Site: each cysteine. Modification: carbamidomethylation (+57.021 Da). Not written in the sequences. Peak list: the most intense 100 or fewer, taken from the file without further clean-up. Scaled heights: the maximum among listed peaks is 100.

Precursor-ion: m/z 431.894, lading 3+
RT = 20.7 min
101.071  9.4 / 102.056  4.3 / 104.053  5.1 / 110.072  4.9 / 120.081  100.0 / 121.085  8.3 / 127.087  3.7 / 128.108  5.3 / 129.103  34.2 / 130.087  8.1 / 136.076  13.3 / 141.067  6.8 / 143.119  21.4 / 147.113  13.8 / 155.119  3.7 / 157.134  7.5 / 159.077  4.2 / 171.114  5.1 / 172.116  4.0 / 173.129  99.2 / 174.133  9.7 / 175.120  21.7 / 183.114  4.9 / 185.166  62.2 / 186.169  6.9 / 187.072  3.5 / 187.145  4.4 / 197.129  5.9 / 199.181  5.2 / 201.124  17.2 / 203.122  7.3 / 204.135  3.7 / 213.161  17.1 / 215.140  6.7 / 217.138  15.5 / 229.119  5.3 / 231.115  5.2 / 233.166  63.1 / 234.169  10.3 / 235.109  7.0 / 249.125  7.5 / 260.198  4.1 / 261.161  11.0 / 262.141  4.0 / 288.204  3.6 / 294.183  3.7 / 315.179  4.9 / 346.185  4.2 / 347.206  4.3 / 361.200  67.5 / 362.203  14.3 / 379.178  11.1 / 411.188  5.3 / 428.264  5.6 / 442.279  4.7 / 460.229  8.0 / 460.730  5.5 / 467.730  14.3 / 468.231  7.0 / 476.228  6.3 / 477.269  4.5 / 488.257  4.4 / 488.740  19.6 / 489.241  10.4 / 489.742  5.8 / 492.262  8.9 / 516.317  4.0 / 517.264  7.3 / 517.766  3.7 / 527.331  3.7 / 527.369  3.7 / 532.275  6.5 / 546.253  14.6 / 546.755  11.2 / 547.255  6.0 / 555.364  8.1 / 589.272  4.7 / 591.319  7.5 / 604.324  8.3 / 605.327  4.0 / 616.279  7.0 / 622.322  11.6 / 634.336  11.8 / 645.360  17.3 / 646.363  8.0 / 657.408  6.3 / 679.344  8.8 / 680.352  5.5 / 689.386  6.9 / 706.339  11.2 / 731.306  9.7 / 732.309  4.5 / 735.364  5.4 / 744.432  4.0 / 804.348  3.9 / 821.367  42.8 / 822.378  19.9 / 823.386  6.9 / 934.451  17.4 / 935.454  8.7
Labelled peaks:
y1 +K	147.113
y2 +D	262.141
y4 +SK	477.269
y6 +DN	706.339
y7 +D	821.367
y7^2+	411.188
y8 +L	934.451
y8^2+	467.730
y9^2+ +V	517.264
b2 +FI	261.161
y1-H2O	129.103
y1-NH3	130.087
y7-NH3	804.348
a2	233.166
imm F	120.081
imm F iso1	121.085
a2 iso1	234.169
y8^2+ iso1	468.231
y9^2+ iso1	517.766
y7 iso1	822.378
y7 iso2	823.386
y8 iso1	935.454
Suggested sequence: FIVLDDNSKDK [confident]
Modified residues: none; Calculated mass: 1292.6612 Da; Explained intensity: 34%; Backbone bonds with an ion: 7 of 10; Order not shown by the fragments: F1-I2, D6-N7, S8-K9

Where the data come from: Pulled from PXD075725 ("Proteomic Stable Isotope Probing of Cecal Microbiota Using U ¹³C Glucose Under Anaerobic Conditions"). The sample: organism: mouse cecal microbiota; treatment: 100% U-13C glucose labelling; medium: deoxygenated M9 medium with 0.3 g/L sodium thioglycolate; setting: anaerobic incubation. Proteins were digested with trypsin. The mass spectrometer used was Orbitrap Fusion Lumos, with HCD as the fragmentation method.